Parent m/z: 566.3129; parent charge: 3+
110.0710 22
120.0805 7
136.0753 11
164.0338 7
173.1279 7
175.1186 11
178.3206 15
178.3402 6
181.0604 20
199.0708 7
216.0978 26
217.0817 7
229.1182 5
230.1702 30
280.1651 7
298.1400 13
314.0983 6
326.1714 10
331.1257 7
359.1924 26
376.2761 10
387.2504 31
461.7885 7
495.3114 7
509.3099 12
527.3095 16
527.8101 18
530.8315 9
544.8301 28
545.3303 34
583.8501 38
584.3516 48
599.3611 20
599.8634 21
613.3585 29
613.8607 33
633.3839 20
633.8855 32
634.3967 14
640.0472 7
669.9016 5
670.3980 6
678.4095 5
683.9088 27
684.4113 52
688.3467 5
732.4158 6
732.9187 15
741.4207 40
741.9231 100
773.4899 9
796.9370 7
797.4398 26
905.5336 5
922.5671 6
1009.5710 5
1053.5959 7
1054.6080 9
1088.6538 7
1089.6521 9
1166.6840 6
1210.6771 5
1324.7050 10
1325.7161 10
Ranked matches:
#1 SQDTVLMNLYK[TMT6plex]R: very high, 99%
Modifications: a TMT 6/10/11-plex tag on K11; Elemental formula: C71[13C]4H126N19[15N]O22S; Calculated monoisotopic mass: 1695.9181 Da; Precursor error: -0.7 ppm; Matched intensity: 34%; Bond coverage: 7 of 11; From protein: Pre-rRNA-processing protein TSR1 homolog (TSR1, Q2NL82); Protein positions: 761-772; Organism: Homo sapiens; Neutral mass: 1695.917 Da; Order not shown by the fragments: S1-Q2, N8-K11
Interpreted peaks:
175.1186: y1
922.5671: y5
461.7885: y5^2
1053.5959: y6
527.3095: y6^2
1166.6840: y7
583.8501: y7^2
633.3839: y8^2
683.9088: y9^2
741.4207: y10^2
216.0978: b2
331.1257: b3
678.4095: y3-NH3
905.5336: y5-NH3
732.4158: y10-H2O^2
796.9370: y11-NH3^2
199.0708: b2-NH3
314.0983: b3-NH3
136.0753: immonium Y
230.1702: intact tag
527.8101: y6^2 M+1
584.3516: y7^2 M+1
1054.6080: y6 M+1

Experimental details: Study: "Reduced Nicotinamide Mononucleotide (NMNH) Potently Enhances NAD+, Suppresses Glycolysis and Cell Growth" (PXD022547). Organism: Homo sapiens. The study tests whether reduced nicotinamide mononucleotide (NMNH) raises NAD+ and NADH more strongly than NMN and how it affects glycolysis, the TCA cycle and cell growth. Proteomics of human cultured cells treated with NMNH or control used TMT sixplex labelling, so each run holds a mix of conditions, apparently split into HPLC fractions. The sample: material: cultured cells. Protease for the digest: trypsin. Fragment spectra were generated by HCD and measured on Orbitrap Fusion Lumos.